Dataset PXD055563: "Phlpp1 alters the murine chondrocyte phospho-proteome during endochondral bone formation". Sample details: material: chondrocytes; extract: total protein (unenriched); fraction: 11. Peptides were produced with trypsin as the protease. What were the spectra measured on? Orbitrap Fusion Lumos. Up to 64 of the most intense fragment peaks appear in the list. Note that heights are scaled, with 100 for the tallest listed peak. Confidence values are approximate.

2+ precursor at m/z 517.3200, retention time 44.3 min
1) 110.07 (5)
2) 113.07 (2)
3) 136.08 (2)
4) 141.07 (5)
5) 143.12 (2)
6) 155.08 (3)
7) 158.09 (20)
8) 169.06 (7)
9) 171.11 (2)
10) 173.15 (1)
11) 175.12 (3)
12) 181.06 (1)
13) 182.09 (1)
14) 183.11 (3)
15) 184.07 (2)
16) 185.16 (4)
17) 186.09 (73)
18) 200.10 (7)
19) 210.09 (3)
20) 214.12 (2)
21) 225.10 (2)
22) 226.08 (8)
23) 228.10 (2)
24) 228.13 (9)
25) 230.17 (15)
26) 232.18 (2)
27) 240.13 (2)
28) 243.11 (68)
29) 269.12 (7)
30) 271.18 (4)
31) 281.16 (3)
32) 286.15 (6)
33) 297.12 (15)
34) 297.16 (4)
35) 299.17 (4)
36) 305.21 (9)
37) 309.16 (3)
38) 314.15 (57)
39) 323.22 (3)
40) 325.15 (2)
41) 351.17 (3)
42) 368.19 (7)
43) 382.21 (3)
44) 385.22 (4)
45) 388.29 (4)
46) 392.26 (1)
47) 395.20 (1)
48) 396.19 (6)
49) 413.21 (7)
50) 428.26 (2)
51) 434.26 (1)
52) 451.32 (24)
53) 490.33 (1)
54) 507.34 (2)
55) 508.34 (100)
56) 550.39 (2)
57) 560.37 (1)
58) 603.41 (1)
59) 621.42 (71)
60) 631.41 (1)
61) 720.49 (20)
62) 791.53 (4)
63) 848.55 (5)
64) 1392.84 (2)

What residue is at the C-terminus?
Residue: lysine (K).

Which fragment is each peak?
y1 +K[TMTpro] (451.32), y2 +G (508.34), y3 +I (621.42), y4 +V (720.49), y5 +A (791.53), y6 +G (848.55), b2 +NA (186.09), b3 +G (243.11), b4 +A (314.15), b5 +V (413.21), y2-H2O (490.33), y3-H2O (603.41), b2-NH3 (169.06), b3-H2O (225.10), b3-NH3 (226.08), b4-NH3 (297.12), b5-H2O (395.20), b5-NH3 (396.19), a2 (158.09), a4 (286.15), a5 (385.22), AV-CO internal (143.12), AV internal (171.11), AGA internal (200.10), GAV internal (228.13), AGAV internal (299.17), intact tag (305.21)

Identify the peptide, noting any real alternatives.
NAGAVIGK[TMTpro] 99%

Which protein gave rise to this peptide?
Heterogeneous nuclear ribonucleoprotein K (Hnrnpk, P61979), residues 53 to 60.

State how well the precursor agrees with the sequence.
We calculate m/z 517.3199, so the error is +0.2 ppm.

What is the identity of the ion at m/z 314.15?
At m/z 314.15: b4, corresponding to the first 4 residues (NAGA), charge 1+.